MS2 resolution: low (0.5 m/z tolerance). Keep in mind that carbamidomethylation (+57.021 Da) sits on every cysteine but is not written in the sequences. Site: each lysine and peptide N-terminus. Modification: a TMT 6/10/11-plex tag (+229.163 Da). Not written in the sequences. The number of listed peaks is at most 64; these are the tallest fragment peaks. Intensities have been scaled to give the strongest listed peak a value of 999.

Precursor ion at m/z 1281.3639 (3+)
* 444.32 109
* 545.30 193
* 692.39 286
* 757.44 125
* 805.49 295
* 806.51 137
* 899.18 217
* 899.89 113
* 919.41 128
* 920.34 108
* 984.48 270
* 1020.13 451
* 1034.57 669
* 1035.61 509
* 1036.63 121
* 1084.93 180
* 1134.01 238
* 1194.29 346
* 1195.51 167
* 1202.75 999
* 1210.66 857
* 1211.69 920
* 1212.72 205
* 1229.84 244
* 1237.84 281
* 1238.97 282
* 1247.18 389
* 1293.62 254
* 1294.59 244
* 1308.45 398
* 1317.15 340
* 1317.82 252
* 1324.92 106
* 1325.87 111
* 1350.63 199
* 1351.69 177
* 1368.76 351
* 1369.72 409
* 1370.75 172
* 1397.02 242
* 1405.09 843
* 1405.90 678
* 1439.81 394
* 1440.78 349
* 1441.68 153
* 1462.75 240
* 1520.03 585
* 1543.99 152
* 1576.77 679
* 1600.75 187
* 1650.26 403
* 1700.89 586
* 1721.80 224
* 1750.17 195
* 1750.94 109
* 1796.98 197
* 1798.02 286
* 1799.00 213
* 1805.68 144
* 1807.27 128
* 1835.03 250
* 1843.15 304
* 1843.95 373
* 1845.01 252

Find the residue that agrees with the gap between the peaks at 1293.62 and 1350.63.
Here the gap is 57.01, a match for glycine (G) with its residue mass of 57.02.

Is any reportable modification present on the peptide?
Nope.

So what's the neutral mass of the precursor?
It is 3841.070 Da, since (m/z − 1.00728) × 3 gives that value.

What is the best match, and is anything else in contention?
DVTFLNDCVGPEVEAAVKASAPGSVILLENLR - 99%

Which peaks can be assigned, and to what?
444.32 (b2) | 545.30 (b3) | 692.39 (b4) | 757.44 (y6) | 805.49 (b5) | 806.51 (b5+i) | 899.18 (y15(2+)) | 919.41 (b6) | 984.48 (y17(2+)) | 1034.57 (b7) | 1035.61 (b7+i) | 1134.01 (y20(2+) or y30(3+)) | 1210.66 (y11) | 1237.84 (b19(2+) or y22-H2O(2+)) | 1247.18 (y22(2+)) | 1293.62 (b9) | 1294.59 (b9+i) | 1317.15 (b21(2+)) | 1324.92 (y24(2+)) | 1350.63 (b10) | 1351.69 (b10+i) | 1368.76 (y13) | 1405.09 (y25(2+)) | 1439.81 (y14) | 1440.78 (y14+i) | 1462.75 (y26(2+)) | 1576.77 (b12) | 1796.98 (y15)

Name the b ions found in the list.
b2, b3, b4, b5, b6, b7, b9, b10, b12 and b21.

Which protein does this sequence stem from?
Phosphoglycerate kinase (PGK1, P00560), residues 91 to 122.

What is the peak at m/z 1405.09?
m/z 1405.09 = y25(2+); the last 25 residues (CVGPEVEAAVKASAPGSVILLENLR), charge 2+.